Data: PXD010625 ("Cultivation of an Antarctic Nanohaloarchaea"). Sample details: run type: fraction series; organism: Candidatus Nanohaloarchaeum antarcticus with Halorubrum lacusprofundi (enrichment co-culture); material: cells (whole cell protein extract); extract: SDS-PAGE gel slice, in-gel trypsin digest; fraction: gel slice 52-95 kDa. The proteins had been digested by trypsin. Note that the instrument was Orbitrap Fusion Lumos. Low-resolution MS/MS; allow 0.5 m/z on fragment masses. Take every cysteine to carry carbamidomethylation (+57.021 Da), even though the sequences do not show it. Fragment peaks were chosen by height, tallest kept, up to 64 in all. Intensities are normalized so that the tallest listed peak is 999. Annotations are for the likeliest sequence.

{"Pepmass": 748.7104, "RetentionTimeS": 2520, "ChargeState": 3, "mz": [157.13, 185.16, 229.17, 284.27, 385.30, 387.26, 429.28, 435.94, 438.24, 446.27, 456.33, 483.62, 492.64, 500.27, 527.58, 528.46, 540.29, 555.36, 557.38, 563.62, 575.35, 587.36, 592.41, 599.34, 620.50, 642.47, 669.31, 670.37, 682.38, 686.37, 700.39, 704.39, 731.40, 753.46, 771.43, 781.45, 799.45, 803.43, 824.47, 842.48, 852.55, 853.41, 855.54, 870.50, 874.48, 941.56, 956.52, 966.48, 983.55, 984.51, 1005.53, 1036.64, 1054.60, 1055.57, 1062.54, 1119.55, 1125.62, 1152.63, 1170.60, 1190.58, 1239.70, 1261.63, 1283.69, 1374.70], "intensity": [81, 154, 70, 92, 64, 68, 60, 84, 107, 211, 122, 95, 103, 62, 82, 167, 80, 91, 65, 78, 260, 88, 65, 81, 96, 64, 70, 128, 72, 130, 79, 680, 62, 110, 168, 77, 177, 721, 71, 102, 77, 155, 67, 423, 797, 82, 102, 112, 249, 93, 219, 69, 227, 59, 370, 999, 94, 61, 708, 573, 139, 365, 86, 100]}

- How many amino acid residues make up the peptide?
  23 residues long.

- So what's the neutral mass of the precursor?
  Mass (neutral) 2243.109 Da, computed as (m/z − 1.00728) × 3.

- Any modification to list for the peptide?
  No modifications to list.

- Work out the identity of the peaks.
  446.27: y4
575.35: y5
704.39: y6
803.43: y7
874.48: y8
1005.53: y9
1062.54: y10
1119.55: y11
1190.58: y12
1261.63: y13
1374.70: y14
185.16: b2
284.27: b3
385.30: b4
456.33: b5
555.36: b6
670.37: b7
799.45: b8
870.50: b9
435.94: b9++
983.55: b10
1054.60: b11
1125.62: b12
563.62: b12++
1239.70: b14
620.50: b14++
429.28: y4-NH3
557.38: y5-H2O
781.45: b8-H2O
852.55: b9-H2O
1036.64: b11-H2O
642.47: a7
842.48: a9
157.13: a2 or y1-H2O
984.51: b10 isotope
1055.57: b11 isotope

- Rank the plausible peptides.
  1. ALVTAVDEALAAGGMAVEEGVDR | near certain, 99%

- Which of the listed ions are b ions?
  b2, b3, b4, b5, b6, b7, b8, b9, b10, b11, b12 and b14.

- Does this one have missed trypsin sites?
  The peptide contains none.

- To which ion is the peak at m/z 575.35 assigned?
  m/z 575.35 is y5: the last 5 residues (EGVDR), charge 1+.

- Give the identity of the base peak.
  The signal at m/z 1119.55 corresponds to y11, namely the last 11 residues (GGMAVEEGVDR), charge 1+.